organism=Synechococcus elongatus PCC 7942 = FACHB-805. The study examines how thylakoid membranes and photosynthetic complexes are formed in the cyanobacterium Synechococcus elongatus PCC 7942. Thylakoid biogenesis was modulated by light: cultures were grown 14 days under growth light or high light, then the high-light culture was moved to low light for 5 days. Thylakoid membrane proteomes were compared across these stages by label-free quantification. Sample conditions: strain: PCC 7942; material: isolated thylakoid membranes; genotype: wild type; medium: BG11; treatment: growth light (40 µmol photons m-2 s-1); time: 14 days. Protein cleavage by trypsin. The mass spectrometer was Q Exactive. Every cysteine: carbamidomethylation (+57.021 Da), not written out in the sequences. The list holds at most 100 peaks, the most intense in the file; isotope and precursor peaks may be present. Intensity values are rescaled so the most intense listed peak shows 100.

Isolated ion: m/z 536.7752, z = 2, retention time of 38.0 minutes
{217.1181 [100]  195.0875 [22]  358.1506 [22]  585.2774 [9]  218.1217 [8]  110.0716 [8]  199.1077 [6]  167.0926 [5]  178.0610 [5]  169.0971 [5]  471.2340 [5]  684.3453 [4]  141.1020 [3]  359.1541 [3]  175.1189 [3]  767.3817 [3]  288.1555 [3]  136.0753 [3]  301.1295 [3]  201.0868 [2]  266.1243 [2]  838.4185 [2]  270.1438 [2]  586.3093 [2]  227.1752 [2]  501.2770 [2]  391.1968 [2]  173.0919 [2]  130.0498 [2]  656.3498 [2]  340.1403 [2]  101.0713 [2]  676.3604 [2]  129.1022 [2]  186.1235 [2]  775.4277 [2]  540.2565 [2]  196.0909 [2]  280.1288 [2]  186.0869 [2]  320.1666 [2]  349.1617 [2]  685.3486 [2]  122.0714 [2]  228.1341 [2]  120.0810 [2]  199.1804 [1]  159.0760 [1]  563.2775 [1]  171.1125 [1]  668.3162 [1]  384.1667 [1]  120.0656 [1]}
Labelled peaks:
120.07  y1+ +T
217.12  y2+ +P
288.16  y3+ +A
195.09  b2+ +GH
358.15  b3+ +Y
471.23  b4+ +L
585.28  b5+ +N
684.35  b6+ +V
199.11  y2-H2O+
270.14  y3-H2O+
340.14  b3-H2O+
767.38  b7-H2O+
838.42  b8-H2O+
167.09  a2+
656.35  a6+
141.10  internal AP-CO
169.10  internal AP
173.09  internal TA
228.13  internal LN
301.13  internal HY
391.20  internal YLN
110.07  imm H
136.08  imm Y
196.09  b2+ M+1
218.12  y2+ M+1
359.15  b3+ M+1
685.35  b6+ M+1
Best match: GHYLNVTAPT
Conf.: confident, 99%
Error: +0.9 ppm | Share of listed intensity explained: 82% | Cleavages seen: 8 of 9 | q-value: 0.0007 | Species: Synechococcus elongatus | Neutral mass: 1071.536 Da